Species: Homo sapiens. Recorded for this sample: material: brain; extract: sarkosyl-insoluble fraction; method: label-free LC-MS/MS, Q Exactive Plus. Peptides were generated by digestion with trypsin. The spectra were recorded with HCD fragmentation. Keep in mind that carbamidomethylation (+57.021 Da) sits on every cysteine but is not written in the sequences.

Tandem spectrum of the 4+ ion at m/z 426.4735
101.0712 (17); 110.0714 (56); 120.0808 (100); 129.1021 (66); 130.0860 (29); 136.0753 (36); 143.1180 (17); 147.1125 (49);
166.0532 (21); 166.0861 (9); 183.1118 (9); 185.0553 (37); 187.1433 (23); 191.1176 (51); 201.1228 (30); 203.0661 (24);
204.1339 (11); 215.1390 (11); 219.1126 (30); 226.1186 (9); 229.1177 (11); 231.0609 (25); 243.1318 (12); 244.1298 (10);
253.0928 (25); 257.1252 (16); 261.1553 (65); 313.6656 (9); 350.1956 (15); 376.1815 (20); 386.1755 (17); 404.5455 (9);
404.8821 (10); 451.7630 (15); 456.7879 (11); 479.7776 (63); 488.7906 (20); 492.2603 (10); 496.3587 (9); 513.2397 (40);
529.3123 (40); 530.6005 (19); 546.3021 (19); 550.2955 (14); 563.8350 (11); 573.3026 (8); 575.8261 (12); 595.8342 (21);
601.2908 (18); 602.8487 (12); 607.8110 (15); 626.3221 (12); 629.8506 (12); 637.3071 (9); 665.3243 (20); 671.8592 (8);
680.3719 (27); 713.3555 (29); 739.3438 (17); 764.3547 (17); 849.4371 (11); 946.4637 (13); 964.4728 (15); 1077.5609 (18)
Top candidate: IDDTIRYLSLHDNK (almost certain, 99%)
Formula: C74H119N21O25
Calculated mass: 1701.8686 Da
Matched intensity: 40%
Backbone bonds with an ion: 11 of 13
Source protein: WD repeat-containing protein 82 (WDR82, Q6UXN9)
Residues: 85-98
Precursor neutral mass: 1701.865 Da
Peaks accounted for:
m/z 129.1021: y(1)-H2O
m/z 261.1553: y(2)
m/z 110.0714: immonium H
m/z 147.1125: y(1)
m/z 513.2397: y(4)
m/z 136.0753: immonium Y
m/z 201.1228: a(2)
m/z 713.3555: y(6)
m/z 130.0860: y(1)-NH3
m/z 680.3719: y(11)++
m/z 376.1815: y(3)
m/z 530.6005: y(13)+++
m/z 1077.5609: b(9)
m/z 257.1252: y(4)++
m/z 629.8506: y(10)++
m/z 626.3221: y(5)
m/z 229.1177: b(2)
m/z 492.2603: y(12)+++
m/z 244.1298: y(2)-NH3
m/z 313.6656: y(5)++
m/z 573.3026: y(9)++
m/z 671.8592: y(11)-NH3++